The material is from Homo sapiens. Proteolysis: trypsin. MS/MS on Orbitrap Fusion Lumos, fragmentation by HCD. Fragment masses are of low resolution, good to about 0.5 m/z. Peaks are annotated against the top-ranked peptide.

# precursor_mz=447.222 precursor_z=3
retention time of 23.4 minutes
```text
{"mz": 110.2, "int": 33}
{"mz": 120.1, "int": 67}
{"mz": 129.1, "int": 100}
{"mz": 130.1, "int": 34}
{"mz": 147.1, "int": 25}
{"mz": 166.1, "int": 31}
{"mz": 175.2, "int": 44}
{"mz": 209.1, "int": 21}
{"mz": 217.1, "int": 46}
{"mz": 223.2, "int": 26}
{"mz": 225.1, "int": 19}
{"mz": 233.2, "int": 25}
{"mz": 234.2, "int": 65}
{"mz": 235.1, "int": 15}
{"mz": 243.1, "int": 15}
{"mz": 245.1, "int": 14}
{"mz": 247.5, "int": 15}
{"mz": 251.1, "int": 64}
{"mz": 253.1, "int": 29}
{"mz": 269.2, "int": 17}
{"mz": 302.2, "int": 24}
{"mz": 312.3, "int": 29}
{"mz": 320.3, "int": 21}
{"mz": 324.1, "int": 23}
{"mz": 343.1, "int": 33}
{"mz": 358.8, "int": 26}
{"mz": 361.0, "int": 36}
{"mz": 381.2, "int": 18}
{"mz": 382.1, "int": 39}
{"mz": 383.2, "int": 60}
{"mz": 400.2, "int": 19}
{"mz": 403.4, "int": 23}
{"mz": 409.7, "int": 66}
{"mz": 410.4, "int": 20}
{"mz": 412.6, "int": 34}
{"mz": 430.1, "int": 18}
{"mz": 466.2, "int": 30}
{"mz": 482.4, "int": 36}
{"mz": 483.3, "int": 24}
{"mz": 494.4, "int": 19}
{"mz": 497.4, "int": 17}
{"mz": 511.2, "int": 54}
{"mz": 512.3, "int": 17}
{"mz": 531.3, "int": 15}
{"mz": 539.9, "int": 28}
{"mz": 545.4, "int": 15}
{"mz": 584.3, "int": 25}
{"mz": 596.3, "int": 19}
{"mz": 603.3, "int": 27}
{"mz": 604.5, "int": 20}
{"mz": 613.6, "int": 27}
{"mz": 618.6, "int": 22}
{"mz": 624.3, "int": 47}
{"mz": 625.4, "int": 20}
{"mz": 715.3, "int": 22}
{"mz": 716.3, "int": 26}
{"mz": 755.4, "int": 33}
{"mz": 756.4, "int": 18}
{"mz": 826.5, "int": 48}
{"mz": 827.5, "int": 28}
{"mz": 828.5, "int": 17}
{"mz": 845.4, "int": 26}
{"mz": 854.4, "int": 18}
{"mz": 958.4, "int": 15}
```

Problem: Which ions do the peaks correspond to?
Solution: {"y(1)-H2O": 129.1, "y(10)³⁺": 409.7, "y(2)": 234.2, "b(2)": 251.1, "b(5)": 624.3, "b(3)": 382.1, "Imm-H": 110.2, "y(4)": 466.2, "y(5)": 603.3, "y(7)": 845.4, "a(2)": 223.2, "y(6)²⁺": 358.8, "y(6)": 716.3, "b(2)-H2O": 233.2, "y(1)": 147.1, "y(5)²⁺": 302.2, "b(5)+i": 625.4, "y(9)²⁺": 545.4, "y(8)": 958.4}

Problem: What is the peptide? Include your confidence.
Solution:
1) LHMLELHCESK 99%

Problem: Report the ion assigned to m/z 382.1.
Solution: m/z 382.1: b(3), the first 3 residues (LHM), charge 1+.

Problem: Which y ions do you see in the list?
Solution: y1, y2, y4, y5, y6, y7, y8, y9 and y10.

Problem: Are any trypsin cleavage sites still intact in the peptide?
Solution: No, none.